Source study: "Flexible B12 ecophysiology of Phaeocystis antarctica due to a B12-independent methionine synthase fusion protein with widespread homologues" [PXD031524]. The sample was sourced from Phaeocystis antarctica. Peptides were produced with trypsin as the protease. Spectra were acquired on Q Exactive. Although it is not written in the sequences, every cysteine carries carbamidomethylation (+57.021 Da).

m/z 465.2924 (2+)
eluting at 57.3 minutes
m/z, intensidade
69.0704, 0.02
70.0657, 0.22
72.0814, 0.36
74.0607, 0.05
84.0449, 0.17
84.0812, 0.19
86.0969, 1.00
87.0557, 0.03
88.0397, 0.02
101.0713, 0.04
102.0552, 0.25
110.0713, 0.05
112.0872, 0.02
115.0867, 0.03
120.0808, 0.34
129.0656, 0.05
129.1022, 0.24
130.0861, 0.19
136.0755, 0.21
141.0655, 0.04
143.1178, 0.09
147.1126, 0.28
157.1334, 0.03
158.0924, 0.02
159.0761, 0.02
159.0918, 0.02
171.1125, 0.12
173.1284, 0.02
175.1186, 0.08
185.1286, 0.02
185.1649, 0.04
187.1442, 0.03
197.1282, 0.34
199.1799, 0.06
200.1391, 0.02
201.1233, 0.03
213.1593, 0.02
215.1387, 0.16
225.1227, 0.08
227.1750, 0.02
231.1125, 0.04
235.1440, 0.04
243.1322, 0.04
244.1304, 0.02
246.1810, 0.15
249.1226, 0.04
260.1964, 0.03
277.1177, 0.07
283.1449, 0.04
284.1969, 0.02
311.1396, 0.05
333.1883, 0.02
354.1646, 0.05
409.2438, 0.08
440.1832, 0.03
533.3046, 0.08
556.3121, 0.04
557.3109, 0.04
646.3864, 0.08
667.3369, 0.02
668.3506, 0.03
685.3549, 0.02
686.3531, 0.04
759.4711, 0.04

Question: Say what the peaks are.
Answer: 72.0814 -> immonium V | 74.0607 -> immonium T | 86.0969 -> immonium L/I | 112.0872 -> immonium R-NH3 | 143.1178 -> a2 | 158.0924 -> y1-NH3 | 171.1125 -> b2 | 175.1186 -> y1 | 284.1969 -> b3 | 333.1883 -> y3 | 533.3046 -> y5 | 646.3864 -> y6 | 759.4711 -> y7

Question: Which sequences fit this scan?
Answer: VAILSIGTR
Reliability: very high, 99%

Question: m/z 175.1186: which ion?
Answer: m/z 175.1186 represents y1, namely the last residue (R), charge 1+.

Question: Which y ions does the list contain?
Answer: y1, y3, y5, y6 and y7.

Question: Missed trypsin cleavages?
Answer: The peptide contains none.

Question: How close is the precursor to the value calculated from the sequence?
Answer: The calculated m/z is 465.2926, so the error is -0.3 ppm.